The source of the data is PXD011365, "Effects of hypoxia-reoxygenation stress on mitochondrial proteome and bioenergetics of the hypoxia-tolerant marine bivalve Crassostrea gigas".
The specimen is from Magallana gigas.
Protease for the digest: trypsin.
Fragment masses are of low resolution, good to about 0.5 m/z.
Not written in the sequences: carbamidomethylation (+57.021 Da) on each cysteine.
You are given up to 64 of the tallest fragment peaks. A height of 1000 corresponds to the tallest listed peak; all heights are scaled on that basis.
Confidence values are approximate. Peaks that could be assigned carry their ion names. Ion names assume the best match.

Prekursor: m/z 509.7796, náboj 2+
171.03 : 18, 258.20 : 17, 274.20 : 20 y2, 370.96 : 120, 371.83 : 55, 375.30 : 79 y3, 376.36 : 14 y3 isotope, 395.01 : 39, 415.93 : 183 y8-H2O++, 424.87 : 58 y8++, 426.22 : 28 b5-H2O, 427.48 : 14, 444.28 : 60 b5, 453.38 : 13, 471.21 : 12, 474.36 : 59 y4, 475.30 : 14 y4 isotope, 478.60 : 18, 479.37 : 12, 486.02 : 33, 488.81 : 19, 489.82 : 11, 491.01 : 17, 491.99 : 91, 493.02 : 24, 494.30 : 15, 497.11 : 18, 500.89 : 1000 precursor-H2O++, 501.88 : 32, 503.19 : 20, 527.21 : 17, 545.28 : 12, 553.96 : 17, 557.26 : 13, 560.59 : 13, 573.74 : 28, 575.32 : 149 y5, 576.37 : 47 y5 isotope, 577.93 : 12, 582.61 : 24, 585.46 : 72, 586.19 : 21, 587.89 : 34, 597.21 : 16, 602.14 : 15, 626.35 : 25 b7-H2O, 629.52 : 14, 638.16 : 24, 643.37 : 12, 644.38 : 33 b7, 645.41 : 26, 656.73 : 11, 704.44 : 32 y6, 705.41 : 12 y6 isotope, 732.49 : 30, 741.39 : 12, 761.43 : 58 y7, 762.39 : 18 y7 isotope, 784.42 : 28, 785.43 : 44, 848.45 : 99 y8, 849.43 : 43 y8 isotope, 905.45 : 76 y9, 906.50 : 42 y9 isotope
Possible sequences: {"IGSGETVTVR": 0.99}
Modified residues: none
Error: -0.8 ppm
Matched intensity: 66%
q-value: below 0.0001